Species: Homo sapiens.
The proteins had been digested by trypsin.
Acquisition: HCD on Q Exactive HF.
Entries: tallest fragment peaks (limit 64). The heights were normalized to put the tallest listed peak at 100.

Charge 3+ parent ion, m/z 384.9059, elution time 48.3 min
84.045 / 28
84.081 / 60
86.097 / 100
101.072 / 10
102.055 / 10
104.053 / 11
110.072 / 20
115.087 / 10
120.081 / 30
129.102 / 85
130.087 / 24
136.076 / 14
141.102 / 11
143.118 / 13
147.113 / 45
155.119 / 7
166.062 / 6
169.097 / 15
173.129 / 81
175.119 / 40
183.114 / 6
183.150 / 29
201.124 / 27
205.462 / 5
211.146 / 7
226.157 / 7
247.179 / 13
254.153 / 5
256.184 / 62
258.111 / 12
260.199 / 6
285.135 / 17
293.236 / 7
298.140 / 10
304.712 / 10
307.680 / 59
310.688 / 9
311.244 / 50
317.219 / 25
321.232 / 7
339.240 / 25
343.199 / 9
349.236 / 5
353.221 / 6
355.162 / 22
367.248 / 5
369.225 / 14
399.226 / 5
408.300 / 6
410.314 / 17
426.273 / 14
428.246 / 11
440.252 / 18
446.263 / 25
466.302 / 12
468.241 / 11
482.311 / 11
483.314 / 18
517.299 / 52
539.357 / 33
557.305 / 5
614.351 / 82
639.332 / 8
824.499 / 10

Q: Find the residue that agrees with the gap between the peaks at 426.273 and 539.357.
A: Gap of 113.084 observed, consistent with residue mass 113.084 for leucine or isoleucine (L/I).

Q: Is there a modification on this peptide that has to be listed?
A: Nope.

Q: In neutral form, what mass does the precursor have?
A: The expression (m/z − 1.00728) × 3 evaluates to 1151.696 Da.

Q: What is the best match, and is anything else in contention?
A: TVKPIPAEGIK
Probability correct: 99%

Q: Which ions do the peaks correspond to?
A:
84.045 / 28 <imm(E-H2O)>
84.081 / 60 <imm(K-NH3)>
86.097 / 100 <imm(L/I)>
101.072 / 10 <none>
102.055 / 10 <imm(E)>
104.053 / 11 <none>
110.072 / 20 <none>
115.087 / 10 <none>
120.081 / 30 <none>
129.102 / 85 <y1-H2O>
130.087 / 24 <y1-NH3>
136.076 / 14 <none>
141.102 / 11 <PA-CO internal>
143.118 / 13 <none>
147.113 / 45 <y1>
155.119 / 7 <none>
166.062 / 6 <none>
169.097 / 15 <PA internal>
173.129 / 81 <a2>
175.119 / 40 <none>
183.114 / 6 <b2-H2O>
183.150 / 29 <PI-CO internal>
201.124 / 27 <b2>
205.462 / 5 <none>
211.146 / 7 <PI internal>
226.157 / 7 <KP internal>
247.179 / 13 <none>
254.153 / 5 <none>
256.184 / 62 <none>
258.111 / 12 <AEG internal>
260.199 / 6 <y2>
285.135 / 17 <none>
293.236 / 7 <none>
298.140 / 10 <PAE internal>
304.712 / 10 <none>
307.680 / 59 <y6(2+)>
310.688 / 9 <none>
311.244 / 50 <none>
317.219 / 25 <y3>
321.232 / 7 <none>
339.240 / 25 <KPI internal>
343.199 / 9 <none>
349.236 / 5 <none>
353.221 / 6 <none>
355.162 / 22 <PAEG internal>
367.248 / 5 <none>
369.225 / 14 <none>
399.226 / 5 <none>
408.300 / 6 <none>
410.314 / 17 <none>
426.273 / 14 <b4>
428.246 / 11 <y4-H2O>
440.252 / 18 <none>
446.263 / 25 <y4>
466.302 / 12 <none>
468.241 / 11 <none>
482.311 / 11 <none>
483.314 / 18 <none>
517.299 / 52 <y5>
539.357 / 33 <b5>
557.305 / 5 <none>
614.351 / 82 <y6>
639.332 / 8 <none>
824.499 / 10 <y8>